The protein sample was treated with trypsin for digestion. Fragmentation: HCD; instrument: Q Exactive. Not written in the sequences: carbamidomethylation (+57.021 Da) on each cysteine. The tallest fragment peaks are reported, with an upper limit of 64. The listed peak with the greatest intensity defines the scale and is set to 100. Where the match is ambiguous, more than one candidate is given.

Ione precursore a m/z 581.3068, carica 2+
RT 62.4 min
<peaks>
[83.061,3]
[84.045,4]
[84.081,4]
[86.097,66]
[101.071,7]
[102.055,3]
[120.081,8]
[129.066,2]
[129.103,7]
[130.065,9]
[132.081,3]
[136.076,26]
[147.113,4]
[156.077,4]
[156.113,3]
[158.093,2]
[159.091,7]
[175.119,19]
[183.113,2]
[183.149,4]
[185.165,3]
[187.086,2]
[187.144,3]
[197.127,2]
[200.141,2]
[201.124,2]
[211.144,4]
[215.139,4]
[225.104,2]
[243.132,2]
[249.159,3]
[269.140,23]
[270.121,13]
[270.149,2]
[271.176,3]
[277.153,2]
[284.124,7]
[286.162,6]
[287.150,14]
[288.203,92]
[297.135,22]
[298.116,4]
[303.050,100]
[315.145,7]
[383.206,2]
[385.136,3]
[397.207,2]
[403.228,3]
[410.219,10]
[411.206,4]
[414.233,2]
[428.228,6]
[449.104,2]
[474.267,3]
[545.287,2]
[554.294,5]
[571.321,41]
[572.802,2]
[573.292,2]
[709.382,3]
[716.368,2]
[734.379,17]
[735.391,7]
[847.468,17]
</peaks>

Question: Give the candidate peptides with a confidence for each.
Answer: QWLYPADLR
Chance of being right: 0.99
Not ruled out: none in contention

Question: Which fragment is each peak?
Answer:
84.045 → Q-NH3 immonium
86.097 → L/I immonium
101.071 → a(1)
136.076 → Y immonium
158.093 → y(1)-NH3
159.091 → W immonium
175.119 → y(1)
271.176 → y(2)-NH3
277.153 → y(5)-H2O++
284.124 → internal PAD
286.162 → y(5)++
287.150 → a(2)
288.203 → y(2)
297.135 → b(2)-H2O
298.116 → b(2)-NH3
315.145 → b(2)
397.207 → internal PADL
403.228 → y(3)
410.219 → b(3)-H2O
411.206 → b(3)-NH3
428.228 → b(3)
474.267 → y(4)
554.294 → y(5)-NH3
571.321 → y(5)
716.368 → y(6)-H2O
734.379 → y(6)
847.468 → y(7)